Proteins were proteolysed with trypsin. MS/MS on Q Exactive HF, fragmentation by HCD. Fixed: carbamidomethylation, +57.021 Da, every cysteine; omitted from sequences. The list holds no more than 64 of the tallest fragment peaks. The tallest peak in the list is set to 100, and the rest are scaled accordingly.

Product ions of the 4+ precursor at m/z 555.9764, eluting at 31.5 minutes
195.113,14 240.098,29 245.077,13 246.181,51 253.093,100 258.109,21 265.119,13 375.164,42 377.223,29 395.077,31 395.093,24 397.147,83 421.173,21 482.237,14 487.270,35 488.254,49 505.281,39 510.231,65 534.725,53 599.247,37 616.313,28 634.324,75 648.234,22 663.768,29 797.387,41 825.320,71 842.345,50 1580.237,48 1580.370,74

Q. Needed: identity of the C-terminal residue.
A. Lysine, i.e. K.

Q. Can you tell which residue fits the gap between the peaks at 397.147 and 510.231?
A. Spacing 113.084 -> leucine or isoleucine (L/I), residue mass 113.084.

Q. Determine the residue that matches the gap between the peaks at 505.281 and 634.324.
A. Measured gap 129.043 versus residue mass 129.043: a match to glutamate (E).

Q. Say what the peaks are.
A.
253.093: b2
397.147: b4
634.324: y5
825.320: b8-98
510.231: b5
534.725: b10-98^2
246.181: y2
488.254: y4-17
797.387: y6
505.281: y4
599.247: b11-98^2
487.270: y4-18
663.768: b12-98^2
240.098: int(EQ-18)
377.223: y3
616.313: y5-18
648.234: b11^2
421.173: int(YEQ)
258.109: int(EQ)
482.237: a5
245.077: int(DE)

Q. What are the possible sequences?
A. {"HDSGLDS(ph)MKDEEYEQMVK": "99%"}

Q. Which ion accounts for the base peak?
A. m/z 253.093 is assigned as b2, that is, the first 2 residues (HD), charge 1+.

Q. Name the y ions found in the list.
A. y2, y3, y4, y5 and y6.

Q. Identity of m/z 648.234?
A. The ion observed at m/z 648.234 is b11^2. It represents the first 11 residues (HDSGLDSMKDE), charge 2+.

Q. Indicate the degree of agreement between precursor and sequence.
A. The error is +0.6 ppm, given a calculated m/z of 555.9761.